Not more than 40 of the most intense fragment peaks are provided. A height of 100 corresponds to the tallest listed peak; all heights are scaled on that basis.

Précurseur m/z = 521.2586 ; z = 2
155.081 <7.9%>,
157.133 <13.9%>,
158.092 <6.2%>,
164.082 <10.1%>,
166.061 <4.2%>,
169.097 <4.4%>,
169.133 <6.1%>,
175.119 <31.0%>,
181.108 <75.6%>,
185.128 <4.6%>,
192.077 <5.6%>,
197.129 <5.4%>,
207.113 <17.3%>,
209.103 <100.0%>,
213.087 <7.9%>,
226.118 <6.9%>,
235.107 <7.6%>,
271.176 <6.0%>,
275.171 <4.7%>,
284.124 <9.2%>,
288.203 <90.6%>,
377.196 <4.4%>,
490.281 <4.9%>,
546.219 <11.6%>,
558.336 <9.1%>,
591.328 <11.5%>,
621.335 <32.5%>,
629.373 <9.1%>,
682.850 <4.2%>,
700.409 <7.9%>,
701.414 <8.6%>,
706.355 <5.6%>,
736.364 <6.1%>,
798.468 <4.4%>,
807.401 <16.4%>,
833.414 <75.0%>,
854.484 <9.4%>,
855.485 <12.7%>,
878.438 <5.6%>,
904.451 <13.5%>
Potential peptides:
1. HAPDAFDLR - 99%
Modifications: none; Formula: C46H68N14O14; Calculated mass: 1040.5039 Da; Mass error: -1.2 ppm; Matched intensity: 69%; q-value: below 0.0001; Organism: Ruegeria pomeroyi; Neutral mass: 1040.503 Da; Stretches of unproven order: A5-D7
Ions assigned:
y1: 175.119
y2: 288.203
y5: 621.335
y6: 736.364
y7: 833.414
y8: 904.451
b2: 209.103
y1-NH3: 158.092
y2-NH3: 271.176
a2: 181.108
AP internal: 169.097
PD internal: 213.087
APD internal: 284.124
PDAFD internal: 546.219
Apparently also in the isolation window: AIGPAAAQLAR [z=2] - b2 185.128, y5 558.336, y6 629.373, y7 700.409, y9 854.484

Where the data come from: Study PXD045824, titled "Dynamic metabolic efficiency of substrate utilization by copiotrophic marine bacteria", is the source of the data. Species in the dataset: Alteromonas macleodii and Ruegeria pomeroyi DSS-3. Sample conditions: strain: DSS-3; material: cells; medium: glucose + acetate. Digestion enzyme: trypsin. MS/MS acquired on Orbitrap Fusion.